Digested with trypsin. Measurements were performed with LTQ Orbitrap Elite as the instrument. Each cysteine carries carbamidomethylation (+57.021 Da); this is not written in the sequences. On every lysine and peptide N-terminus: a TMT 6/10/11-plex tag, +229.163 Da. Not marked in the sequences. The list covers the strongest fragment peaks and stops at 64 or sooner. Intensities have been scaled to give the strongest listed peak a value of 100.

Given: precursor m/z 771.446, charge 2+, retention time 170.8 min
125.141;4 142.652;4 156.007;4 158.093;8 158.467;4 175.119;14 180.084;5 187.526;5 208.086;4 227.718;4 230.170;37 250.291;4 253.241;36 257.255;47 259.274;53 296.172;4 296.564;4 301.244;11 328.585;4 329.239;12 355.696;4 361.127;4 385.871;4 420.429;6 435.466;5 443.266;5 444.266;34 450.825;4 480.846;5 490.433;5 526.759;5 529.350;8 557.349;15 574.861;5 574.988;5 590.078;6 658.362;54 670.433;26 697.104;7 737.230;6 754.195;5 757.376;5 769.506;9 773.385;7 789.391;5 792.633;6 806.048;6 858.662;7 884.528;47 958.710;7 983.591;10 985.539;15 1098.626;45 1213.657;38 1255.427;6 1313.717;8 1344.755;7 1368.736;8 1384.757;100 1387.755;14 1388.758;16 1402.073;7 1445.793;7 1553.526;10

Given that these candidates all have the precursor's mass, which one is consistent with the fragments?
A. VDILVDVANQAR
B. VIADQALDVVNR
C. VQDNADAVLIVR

VDILVDVANQAR, option A.

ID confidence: 99%
Ions assigned: 175.119 [y1], 658.362 [y6], 773.385 [y7], 985.539 [y9], 1098.626 [y10], 1213.657 [y11], 329.239 [b1], 444.266 [b2], 557.349 [b3], 670.433 [b4], 769.506 [b5], 884.528 [b6], 983.591 [b7], 158.093 [y1-NH3], 301.244 [a1], 529.350 [a3], 230.170 [intact tag]